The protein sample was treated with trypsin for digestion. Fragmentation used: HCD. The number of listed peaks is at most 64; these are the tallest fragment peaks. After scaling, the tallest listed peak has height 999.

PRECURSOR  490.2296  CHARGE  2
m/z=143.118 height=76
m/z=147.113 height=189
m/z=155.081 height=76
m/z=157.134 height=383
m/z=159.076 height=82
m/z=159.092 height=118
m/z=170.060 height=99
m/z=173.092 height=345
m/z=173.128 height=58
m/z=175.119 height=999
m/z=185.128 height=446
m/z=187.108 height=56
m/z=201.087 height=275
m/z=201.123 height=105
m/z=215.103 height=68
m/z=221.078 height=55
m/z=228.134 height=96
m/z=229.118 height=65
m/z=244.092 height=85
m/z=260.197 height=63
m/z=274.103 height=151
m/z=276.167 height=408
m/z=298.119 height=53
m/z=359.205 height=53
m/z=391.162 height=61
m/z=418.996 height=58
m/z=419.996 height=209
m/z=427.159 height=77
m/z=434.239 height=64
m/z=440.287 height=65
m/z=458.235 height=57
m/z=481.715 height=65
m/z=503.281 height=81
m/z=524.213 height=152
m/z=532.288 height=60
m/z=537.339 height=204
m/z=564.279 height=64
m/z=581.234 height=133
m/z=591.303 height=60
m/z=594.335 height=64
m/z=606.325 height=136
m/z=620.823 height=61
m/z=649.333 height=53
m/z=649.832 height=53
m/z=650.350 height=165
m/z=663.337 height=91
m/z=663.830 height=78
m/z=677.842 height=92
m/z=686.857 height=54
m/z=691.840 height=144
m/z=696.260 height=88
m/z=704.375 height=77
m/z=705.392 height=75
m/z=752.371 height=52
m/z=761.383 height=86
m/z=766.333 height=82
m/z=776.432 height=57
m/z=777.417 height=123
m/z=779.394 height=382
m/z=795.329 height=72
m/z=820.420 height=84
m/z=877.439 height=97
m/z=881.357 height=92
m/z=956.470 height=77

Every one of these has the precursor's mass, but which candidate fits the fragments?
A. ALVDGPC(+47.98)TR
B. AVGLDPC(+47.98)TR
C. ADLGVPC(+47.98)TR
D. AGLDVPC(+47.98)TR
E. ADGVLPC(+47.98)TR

It's A: ALVDGPC(+47.98)TR. Matches (b and y ions) = 8 for A, 5 for B, 4 for C, 4 for D and 5 for E.

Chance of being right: 90%
Fragment ions: y1 (175.119) | b2 (185.128) | y2 (276.167) | a2 (157.134) | y4 (524.213) | y5 (581.234) | y6 (696.260) | y3 (427.159) | y7 (795.329) | precursor-NH3++ (481.715)